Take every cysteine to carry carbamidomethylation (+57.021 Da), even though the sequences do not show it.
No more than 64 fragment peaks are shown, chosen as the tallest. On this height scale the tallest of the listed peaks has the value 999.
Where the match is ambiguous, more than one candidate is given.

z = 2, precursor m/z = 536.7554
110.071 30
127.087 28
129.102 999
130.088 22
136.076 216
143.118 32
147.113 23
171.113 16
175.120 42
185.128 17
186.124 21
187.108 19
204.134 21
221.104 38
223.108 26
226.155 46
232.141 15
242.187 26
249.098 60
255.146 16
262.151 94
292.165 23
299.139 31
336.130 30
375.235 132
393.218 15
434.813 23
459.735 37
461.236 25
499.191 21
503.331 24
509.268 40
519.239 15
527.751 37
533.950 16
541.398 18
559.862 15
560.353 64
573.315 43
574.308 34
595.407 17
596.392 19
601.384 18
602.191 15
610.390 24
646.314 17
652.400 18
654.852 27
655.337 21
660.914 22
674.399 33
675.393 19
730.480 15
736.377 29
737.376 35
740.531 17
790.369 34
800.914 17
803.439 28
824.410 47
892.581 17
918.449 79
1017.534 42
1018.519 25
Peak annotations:
147.113 → y1
204.134 → y2
461.236 → y4
737.376 → y6
824.410 → y7
249.098 → b2
336.130 → b3
499.191 → b4
129.102 → y1-H2O
130.088 → y1-NH3
186.124 → y2-H2O
187.108 → y2-NH3
221.104 → a2
527.751 → precursor-H2O++
110.071 → imm(H)
136.076 → imm(Y)
Match: [Gln->pyro-Glu]-QHSYIEQGK [high, 99%]
Modified residues: cyclisation to pyroglutamate on the N-terminus
Chemical formula: C47H69N13O16
Intensity explained: 53%
Bond coverage: 6 of 8
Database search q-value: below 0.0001
From protein: Transcriptional repressor CTCF (CTCF, P49711)
Position in protein: 459-467
Species: Homo sapiens
Precursor neutral mass: 1071.496 Da
Order not fixed by the main ion series: Q1-H2, E6-Q7

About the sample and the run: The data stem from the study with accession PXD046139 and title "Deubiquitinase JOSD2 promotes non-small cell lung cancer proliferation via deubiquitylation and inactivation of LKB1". Derived from Homo sapiens. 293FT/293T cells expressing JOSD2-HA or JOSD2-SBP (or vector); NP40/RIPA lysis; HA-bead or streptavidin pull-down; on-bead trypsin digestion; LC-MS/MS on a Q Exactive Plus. Sample details: material: cell lysate affinity pull-down. Protein cleavage by trypsin. Acquisition details: instrument Q Exactive Plus, fragmentation HCD.